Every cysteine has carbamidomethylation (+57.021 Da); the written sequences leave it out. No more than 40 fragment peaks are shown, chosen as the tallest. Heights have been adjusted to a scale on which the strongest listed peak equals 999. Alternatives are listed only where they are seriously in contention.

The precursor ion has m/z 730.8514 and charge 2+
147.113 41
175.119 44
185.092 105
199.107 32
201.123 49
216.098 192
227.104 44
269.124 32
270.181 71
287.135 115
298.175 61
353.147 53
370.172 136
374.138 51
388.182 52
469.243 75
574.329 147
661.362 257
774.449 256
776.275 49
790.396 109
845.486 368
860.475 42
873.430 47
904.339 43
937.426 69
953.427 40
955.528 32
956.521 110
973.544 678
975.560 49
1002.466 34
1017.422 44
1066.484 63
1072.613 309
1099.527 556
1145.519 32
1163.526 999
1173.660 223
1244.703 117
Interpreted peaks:
147.11 → y1 +K
574.33 → y5
790.40 → y7 +SE
937.43 → y8 +M(ox)
1066.48 → y9 +E
1163.53 → y10 +P
185.09 → b2 +(ac)-AA
298.18 → b3 +I
873.43 → y8-64
1099.53 → y10-64
1145.52 → y10-18
270.18 → a3
374.14 → int. PEM(ox)
Proposed sequence: (ac)-AAIPEM(ox)SEADQIK (0.99)
Molecular formula: C61H101N15O24S
Calculated mass: 1459.6865 Da
Share of listed intensity explained: 40%
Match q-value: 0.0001
Protein: Mitochondrial import inner membrane translocase subunit (LOC113496215, A0A7E5VS55)
Residues: 2-14
Observed mass: 1459.688 Da

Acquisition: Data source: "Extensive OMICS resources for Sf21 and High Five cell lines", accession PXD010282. The study covers Spodoptera frugiperda and Trichoplusia ni. Conditions of this sample: strain: High Five; material: cells; extract: tryptic peptides, high pH reversed-phase prefractionated; method: MaxQuant Andromeda peak list, HCD FTMS. Protease: trypsin. Fragments with a clear isotope pattern were recalculated as singly charged ions.